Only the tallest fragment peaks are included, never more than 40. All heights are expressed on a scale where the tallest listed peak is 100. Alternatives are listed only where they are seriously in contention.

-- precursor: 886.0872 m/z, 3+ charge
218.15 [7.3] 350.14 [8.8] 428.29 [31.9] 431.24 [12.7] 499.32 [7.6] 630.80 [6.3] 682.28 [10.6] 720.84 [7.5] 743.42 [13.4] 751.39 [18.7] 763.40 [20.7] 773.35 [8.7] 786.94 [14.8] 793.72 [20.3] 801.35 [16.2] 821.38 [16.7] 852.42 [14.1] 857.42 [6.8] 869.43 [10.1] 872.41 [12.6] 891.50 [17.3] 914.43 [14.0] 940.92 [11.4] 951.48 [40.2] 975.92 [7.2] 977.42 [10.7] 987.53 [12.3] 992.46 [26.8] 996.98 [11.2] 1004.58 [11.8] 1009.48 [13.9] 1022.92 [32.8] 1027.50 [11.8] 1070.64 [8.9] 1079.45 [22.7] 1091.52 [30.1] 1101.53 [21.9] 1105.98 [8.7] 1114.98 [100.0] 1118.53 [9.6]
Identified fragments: none made
Top hit: unidentified

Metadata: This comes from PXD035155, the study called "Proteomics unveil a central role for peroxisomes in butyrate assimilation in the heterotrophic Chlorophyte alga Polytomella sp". Derived from Polytomella sp. SAG 198.80. Sample conditions: strain: SAG 198.80; material: cells; medium: HAP medium with acetate (1 gC/L); time: exponential growth phase. Protease for the digest: trypsin. Acquisition instrument: Q Exactive HF.